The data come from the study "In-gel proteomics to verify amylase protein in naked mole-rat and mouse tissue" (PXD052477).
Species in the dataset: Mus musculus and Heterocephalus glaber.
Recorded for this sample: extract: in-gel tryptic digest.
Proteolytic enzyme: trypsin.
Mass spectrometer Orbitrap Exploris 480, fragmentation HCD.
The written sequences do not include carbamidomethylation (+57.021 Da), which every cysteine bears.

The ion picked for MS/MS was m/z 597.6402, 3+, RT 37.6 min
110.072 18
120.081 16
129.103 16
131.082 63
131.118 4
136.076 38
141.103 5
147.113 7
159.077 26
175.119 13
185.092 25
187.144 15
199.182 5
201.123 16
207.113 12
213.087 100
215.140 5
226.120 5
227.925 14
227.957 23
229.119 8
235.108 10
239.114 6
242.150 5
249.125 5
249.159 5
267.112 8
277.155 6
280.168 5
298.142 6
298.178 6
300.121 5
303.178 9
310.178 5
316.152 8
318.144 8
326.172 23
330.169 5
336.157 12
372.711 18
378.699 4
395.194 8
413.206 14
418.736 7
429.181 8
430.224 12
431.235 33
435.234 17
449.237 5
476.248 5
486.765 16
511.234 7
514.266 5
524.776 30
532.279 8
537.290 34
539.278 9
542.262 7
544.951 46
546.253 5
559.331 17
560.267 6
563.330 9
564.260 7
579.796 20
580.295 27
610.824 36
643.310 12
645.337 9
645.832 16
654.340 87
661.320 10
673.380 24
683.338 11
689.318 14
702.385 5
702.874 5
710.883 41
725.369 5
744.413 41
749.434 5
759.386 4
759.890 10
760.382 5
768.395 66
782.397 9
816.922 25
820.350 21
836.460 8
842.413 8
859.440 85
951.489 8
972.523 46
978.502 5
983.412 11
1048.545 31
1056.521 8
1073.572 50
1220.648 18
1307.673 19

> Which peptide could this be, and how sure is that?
{"SAPDISFTIDANKQQR": "confident"}

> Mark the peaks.
y1 175.119, y2 303.178, y3 431.235, y4 559.331, y4^2 280.168, y5 673.380, y6 744.413, y6^2 372.711, y7 859.440, y7^2 430.224, y8 972.523, y8^2 486.765, y9 1073.572, y9^2 537.290, y10 1220.648, y10^2 610.824, y11 1307.673, y11^2 654.340, y12^2 710.883, y13^2 768.395, y14^2 816.922, y14^3 544.951, b2 159.077, y7-NH3 842.413, y11-H2O^2 645.337, y11-NH3^2 645.832, y13-H2O^2 759.386, y13-NH3^2 759.890, a2 131.082, int. PD-CO 185.092, int. TI-CO 187.144, int. IS 201.123, int. SF-CO 207.113, int. PD 213.087, int. TI 215.140, int. DI 229.119, int. SF 235.108, int. FT 249.125, int. DIS-H2O 298.142, int. DIS 316.152, int. SFT-H2O 318.144, int. PDI 326.172, int. TID 330.169, int. SFT 336.157, int. PDIS 413.206, int. ISFT 449.237, int. PDISFT 661.320, Imm-F 120.081